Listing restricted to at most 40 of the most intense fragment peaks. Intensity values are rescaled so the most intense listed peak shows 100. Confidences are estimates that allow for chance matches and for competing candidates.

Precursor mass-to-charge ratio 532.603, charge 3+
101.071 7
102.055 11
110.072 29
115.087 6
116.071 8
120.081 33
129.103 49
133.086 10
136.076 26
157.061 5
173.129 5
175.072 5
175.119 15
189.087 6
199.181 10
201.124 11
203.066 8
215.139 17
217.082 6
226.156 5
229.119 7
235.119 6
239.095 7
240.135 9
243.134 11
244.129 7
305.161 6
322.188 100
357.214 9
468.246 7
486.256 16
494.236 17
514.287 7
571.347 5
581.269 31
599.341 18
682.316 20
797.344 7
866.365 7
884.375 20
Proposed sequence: LEKDIISDTSGDFR [0.99]
Modified residues: none
Formula: C68H110N18O26
Fragment assignments: 102.055 = E immonium | 120.081 = F immonium | 173.129 = int. IS-CO | 175.072 = int. SD-CO | 175.119 = y1 | 189.087 = int. TS | 201.124 = int. IS | 203.066 = int. SD | 215.139 = a2 | 217.082 = int. DT | 229.119 = int. DI | 235.119 = b4-NH3^2 | 243.134 = b2 | 244.129 = int. KD | 305.161 = y2-NH3 | 322.188 = y2 | 357.214 = int. KDI | 468.246 = b4-H2O | 486.256 = b4 | 494.236 = y4 | 571.347 = a5 | 581.269 = y5 | 599.341 = b5 | 682.316 = y6 | 797.344 = y7 | 866.365 = y8-H2O | 884.375 = y8

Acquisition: The specimen is from Homo sapiens. Experimental condition: strain: EBV-transformed B-lymphoblastoid cell line; material: cells; medium: RPMI with 10% fetal calf serum; extract: HLA-DQ bound peptides, anti-DQ affinity purification and acid elution; method: nano-LC C18, Q Exactive data-dependent acquisition, positive mode. Fragmentation mode: HCD.